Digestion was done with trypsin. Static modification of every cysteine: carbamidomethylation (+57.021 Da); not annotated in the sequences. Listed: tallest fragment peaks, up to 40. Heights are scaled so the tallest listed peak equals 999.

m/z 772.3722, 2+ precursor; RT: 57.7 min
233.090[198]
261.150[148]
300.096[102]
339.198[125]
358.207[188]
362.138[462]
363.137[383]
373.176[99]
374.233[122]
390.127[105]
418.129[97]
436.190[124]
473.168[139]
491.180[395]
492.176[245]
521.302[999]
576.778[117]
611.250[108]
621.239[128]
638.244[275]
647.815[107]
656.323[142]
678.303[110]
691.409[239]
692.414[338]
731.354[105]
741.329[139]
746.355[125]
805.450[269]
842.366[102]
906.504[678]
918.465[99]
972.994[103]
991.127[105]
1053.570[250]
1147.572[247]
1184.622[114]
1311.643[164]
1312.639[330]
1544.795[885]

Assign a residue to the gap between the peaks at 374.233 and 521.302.
The residue matching the gap of 147.069 is phenylalanine (F), residue mass 147.068.

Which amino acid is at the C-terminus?
Lysine, K.

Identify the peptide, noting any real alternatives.
TMEEFTNGIFINK (high)

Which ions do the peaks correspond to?
233.090,b2+
261.150,y2+
362.138,b3+
374.233,y3+
473.168,b4-H2O+
491.180,b4+
521.302,y4+
638.244,b5+
647.815,y11-NH3++
656.323,y11++
691.409,y6+
805.450,y7+
906.504,y8+
1053.570,y9+
1311.643,y11+

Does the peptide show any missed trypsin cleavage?
No missed cleavages.

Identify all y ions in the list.
y2, y3, y4, y6, y7, y8, y9 and y11.

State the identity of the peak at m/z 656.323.
The annotation at m/z 656.323 is y11++, which stands for the last 11 residues (EEFTNGIFINK), charge 2+.

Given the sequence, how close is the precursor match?
Calculation gives m/z 772.3767, hence an error of -5.8 ppm.